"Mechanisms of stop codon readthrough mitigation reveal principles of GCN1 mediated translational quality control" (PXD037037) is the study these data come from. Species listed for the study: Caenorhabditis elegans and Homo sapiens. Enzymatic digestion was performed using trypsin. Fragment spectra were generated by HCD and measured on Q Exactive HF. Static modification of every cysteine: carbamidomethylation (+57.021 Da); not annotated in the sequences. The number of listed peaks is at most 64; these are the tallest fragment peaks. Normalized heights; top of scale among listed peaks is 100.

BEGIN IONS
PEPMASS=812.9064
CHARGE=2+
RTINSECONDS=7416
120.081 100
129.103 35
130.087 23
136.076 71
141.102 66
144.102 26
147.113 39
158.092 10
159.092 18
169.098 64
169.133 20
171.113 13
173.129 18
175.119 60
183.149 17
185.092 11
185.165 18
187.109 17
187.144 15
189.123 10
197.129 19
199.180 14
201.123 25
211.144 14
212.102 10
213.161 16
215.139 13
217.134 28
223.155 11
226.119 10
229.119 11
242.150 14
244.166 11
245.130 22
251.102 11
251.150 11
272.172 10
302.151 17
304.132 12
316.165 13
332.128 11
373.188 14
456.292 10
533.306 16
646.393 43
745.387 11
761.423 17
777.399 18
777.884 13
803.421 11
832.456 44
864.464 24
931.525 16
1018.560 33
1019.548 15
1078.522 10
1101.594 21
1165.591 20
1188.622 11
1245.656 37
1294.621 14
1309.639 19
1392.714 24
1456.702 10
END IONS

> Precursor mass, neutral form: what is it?
Multiplying (m/z − 1.00728) by 2 gives a neutral mass of 1623.798 Da.

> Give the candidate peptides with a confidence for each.
APFGSM(+15.99)SVADLGSLTR
P(correct): 0.99

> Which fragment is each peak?
  120.081 immonium F
  141.102 a2
  158.092 y1-NH3
  169.098 b2
  175.119 y1
  302.151 internal PFG
  316.165 b3
  373.188 b4
  533.306 y5
  646.393 y6
  745.387 y15-CH4SO 2+
  761.423 y7
  777.399 y15 2+
  832.456 y8
  931.525 y9
  1018.560 y10
  1101.594 y11-CH4SO
  1165.591 y11
  1188.622 y12-CH4SO
  1245.656 y13-CH4SO
  1309.639 y13
  1392.714 y14-CH4SO
  1456.702 y14

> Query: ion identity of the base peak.
The peak at m/z 120.081 comes from immonium F, that is, the immonium ion of phenylalanine.